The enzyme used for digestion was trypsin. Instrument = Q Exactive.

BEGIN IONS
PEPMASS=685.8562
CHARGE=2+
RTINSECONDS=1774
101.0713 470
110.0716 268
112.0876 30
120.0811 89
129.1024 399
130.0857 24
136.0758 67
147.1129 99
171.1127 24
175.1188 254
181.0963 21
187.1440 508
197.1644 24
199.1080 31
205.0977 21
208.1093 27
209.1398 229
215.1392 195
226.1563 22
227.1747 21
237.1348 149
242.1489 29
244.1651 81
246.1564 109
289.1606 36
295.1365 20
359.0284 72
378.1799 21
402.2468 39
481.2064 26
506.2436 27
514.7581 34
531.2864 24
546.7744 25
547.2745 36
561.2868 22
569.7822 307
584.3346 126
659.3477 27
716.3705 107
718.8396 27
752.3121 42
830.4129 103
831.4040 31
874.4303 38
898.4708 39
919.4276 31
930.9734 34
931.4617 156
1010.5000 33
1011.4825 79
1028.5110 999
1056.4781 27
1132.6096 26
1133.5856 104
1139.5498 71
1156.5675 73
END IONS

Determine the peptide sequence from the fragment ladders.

Precursor m/z = 685.8562, charge = 2+, neutral mass = 1369.698 Da.

y-ion ladder, read starting at the C-terminus, from H2O plus a proton (19.018):
y1 175.1188: +156.1010 = R
y2 289.1606: +114.0418 = N
y3 402.2468: +113.0862 = L/I
y4 531.2864: +129.0396 = E
y5 659.3477: +128.0613 = Q
y6 716.3705: +57.0228 = G
y7 830.4129: +114.0424 = N
y8 931.4617: +101.0488 = T
y9 1028.5110: +97.0493 = P
y10 1156.5675: +128.0565 = Q
Spacing between the final y ion and MH+: 214.14 = a gap that may be L/I + T (this step gives no order)

These steps get as far as <214.14>QPTNGQELNR, leaving the gaps open. Mass does not tell L from I, so L stands for either.

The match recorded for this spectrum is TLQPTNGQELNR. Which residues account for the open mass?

The gap of 214.14 is TL, calculated 214.132.
Total: 1369.695 Da calculated, 1369.698 Da from the precursor.

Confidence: very strong
Labelled peaks:
imm(Q)	101.0713
imm(R-17)	112.0876
internal PT-28	171.1127
y1	175.1188
internal PT-18	181.0963
a2	187.1440
internal PT	199.1080
b2	215.1392
internal LQ	242.1489
y2	289.1606
y3	402.2468
y9-17(2+)	506.2436
y9(2+)	514.7581
y4	531.2864
y10-18(2+)	569.7822
y5	659.3477
y6	716.3705
y7	830.4129
y8	931.4617
y9-18	1010.5000
y9-17	1011.4825
y9	1028.5110
y10-17	1139.5498
y10	1156.5675